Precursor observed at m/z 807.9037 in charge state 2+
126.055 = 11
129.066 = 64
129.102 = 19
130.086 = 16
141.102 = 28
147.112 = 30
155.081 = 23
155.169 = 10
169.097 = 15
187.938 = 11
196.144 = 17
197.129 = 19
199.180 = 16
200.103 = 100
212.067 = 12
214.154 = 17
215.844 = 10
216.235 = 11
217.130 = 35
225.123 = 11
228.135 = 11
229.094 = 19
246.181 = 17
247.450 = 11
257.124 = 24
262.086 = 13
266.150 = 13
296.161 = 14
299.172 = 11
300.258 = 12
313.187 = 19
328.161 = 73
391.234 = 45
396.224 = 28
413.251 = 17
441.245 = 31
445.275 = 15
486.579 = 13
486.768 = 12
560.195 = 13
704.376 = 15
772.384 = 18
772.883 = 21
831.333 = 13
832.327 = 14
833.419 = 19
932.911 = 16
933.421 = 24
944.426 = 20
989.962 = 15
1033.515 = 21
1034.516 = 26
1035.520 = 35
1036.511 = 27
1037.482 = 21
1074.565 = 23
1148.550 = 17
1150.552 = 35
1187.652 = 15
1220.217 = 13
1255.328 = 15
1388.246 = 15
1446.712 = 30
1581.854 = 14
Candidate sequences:
#1 APPAQLSSEDLDPFK (0.99)
Theoretical neutral mass: 1613.7937 Da
Intensity explained: 25%
Source protein: MICOS complex subunit MIC60 (IMMT, A0A671VUM2)
Residues: 678-692
Peak assignments: {"391.23": "y(3)", "1150.55": "y(10)", "1446.71": "y(13)", "147.11": "y(1)", "141.10": "a(2)", "933.42": "y(8)-NH3", "772.88": "y(14)²⁺ 13C", "1037.48": "y(9)", "313.19": "int. AQL", "129.10": "y(1)-H2O", "772.38": "y(14)²⁺", "130.09": "y(1)-NH3", "169.10": "b(2)", "266.15": "b(3)"}

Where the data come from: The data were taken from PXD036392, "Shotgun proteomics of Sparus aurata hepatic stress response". Sample origin: Sparus aurata. Experimental condition: material: liver; trial: net handling; time: 45 days. Proteins were proteolysed with trypsin. Instrument: Q Exactive.